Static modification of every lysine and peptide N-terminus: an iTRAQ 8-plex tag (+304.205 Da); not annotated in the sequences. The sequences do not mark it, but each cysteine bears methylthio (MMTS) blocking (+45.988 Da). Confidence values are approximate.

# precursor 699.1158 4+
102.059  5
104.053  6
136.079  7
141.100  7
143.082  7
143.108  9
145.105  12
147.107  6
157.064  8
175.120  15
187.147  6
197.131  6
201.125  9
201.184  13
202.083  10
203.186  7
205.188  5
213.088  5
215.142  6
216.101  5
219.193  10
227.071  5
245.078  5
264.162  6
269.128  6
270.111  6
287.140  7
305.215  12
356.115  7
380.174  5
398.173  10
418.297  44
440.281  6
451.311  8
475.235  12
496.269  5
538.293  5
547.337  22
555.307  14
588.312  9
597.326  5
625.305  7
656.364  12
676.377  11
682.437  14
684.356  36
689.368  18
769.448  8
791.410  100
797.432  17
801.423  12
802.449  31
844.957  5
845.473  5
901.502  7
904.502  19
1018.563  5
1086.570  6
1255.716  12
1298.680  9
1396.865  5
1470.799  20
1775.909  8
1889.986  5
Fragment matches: 175.120 y1, 682.437 y6, 1255.716 y12, 1470.799 y14, 801.423 y15^2, 844.957 y16^2, 1775.909 y17, 1889.986 y18, 418.297 b1, 547.337 b2, 676.377 b3, 791.410 b4, 904.502 b5, 104.053 M immonium, 305.215 whole tag
Peptide candidates:
1) LEEDINSSMTNSTAASRPPVTLR (confident)
Explained intensity: 41% | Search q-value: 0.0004 | Source protein: Poly(rC)-binding protein 1 (PCBP1, Q15365) | Residues: 79-101 | Order not fixed by the main ion series: T10-N11, S12-R17, P18-L22

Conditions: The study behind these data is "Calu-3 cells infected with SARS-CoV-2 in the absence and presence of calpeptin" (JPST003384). Source organism: Homo sapiens. Sample details: strain: Calu-3; material: cells. Digestion of the proteins employed trypsin. Note that the instrument was TripleTOF 5600.